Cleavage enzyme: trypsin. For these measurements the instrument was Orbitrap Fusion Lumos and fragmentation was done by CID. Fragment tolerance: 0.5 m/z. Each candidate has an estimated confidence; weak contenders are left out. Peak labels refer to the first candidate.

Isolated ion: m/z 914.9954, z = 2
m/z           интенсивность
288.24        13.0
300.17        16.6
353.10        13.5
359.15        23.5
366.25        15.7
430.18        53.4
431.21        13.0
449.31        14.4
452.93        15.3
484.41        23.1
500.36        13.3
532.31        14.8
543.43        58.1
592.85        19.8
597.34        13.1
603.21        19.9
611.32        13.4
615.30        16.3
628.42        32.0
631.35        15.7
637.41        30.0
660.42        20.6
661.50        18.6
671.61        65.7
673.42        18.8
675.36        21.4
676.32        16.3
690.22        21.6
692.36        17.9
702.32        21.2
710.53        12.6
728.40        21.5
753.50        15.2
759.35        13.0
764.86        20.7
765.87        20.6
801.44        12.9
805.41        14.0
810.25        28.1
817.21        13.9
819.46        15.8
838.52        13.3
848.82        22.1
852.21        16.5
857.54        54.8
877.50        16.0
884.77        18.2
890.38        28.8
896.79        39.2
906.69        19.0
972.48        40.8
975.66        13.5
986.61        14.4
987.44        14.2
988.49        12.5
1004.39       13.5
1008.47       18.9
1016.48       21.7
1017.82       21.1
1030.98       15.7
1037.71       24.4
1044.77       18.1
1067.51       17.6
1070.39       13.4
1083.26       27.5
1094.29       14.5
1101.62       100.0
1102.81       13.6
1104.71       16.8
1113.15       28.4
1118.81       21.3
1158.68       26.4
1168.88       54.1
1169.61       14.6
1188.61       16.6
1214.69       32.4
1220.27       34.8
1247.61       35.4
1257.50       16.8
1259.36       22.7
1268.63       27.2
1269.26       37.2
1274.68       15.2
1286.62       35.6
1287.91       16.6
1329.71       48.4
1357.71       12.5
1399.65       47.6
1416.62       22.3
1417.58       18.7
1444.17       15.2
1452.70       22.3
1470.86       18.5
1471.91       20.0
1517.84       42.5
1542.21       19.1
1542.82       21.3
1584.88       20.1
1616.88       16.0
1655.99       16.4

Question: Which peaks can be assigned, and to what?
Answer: 288.24 y2, 359.15 y3, 430.18 y4, 543.43 y5, 671.61 y6, 857.54 y7, 986.61 y8, 1101.62 y9, 1214.69 y10, 1329.71 y11, 1416.62 y12, 1517.84 y13, 1616.88 y14, 500.36 b5, 615.30 b6, 728.40 b7, 972.48 b9, 1158.68 b10, 1286.62 b11, 1399.65 b12, 1470.86 b13, 597.34 b6-H2O, 710.53 b7-H2O, 1268.63 b11-H2O, 1452.70 b13-H2O, 431.21 y4 M+1, 1102.81 y9 M+1, 1417.58 y12 M+1, 1471.91 b13 M+1

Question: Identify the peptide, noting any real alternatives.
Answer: VIVTSDLDEWQIAALR
Certainty: 0.99
Could also be: none found

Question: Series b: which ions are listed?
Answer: b5, b6, b7, b9, b10, b11, b12 and b13.

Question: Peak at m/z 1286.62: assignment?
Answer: m/z 1286.62 corresponds to b11, i.e. the first 11 residues (VIVTSDLDEWQ), charge 1+.

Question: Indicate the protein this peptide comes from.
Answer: Nicotinate phosphoribosyltransferase (H641_07020, U1F951), residues 276 to 291; it is shared, with other genes numbering 1.